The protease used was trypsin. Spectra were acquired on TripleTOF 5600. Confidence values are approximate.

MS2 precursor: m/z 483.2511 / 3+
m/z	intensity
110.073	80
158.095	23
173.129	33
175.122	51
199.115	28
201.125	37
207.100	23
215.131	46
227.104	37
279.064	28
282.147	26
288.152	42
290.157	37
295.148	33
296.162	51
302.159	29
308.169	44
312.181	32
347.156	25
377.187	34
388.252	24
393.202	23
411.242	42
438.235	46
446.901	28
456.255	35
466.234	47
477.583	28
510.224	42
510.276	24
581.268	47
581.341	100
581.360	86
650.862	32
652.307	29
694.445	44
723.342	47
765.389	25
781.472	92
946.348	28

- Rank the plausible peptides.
  M[Oxidation]PEVGHSLVAVHR
Match probability: 0.99

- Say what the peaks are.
  110.073 = Imm-H; 158.095 = y1-NH3; 175.122 = y1; 295.148 = y2-NH3; 312.181 = y2; 411.242 = y3; 466.234 = b5-CH4SO; 477.583 = parent-NH3³⁺; 581.360 = y5; 650.862 = y12²⁺; 694.445 = y6; 781.472 = y7

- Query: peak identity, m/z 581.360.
  Ion: y5. m/z: 581.360. Corresponds to the last 5 residues (VAVHR), charge 1+.

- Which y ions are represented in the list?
  y1, y2, y3, y5, y6, y7 and y12.